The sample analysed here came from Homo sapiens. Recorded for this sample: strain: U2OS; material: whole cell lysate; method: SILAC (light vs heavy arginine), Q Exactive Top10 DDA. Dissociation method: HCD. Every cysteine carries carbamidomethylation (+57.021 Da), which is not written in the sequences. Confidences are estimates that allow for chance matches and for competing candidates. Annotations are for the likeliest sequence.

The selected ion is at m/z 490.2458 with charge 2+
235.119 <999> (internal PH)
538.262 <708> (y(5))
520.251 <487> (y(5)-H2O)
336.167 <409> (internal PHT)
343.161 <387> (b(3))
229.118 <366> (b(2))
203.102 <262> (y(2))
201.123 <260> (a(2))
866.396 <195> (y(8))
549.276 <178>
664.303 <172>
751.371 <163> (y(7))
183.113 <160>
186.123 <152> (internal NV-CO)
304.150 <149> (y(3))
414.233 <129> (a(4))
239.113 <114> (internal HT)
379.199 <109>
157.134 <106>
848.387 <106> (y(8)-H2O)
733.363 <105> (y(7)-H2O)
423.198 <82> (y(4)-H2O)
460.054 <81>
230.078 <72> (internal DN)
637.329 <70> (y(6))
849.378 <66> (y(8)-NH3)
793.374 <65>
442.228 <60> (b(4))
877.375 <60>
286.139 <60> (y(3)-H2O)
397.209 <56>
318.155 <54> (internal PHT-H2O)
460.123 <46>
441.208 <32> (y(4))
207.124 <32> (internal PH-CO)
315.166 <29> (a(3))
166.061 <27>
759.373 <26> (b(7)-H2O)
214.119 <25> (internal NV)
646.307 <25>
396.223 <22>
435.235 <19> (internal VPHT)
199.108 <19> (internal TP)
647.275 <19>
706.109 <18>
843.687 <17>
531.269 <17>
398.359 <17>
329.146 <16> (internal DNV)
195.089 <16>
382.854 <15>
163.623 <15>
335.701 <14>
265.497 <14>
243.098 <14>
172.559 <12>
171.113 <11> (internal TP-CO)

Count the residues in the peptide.
9 residues in total.

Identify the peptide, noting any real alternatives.
LDNVPHTPS (almost certain, 99%)

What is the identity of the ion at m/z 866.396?
That peak, m/z 866.396, is y(8): the last 8 residues (DNVPHTPS), charge 1+.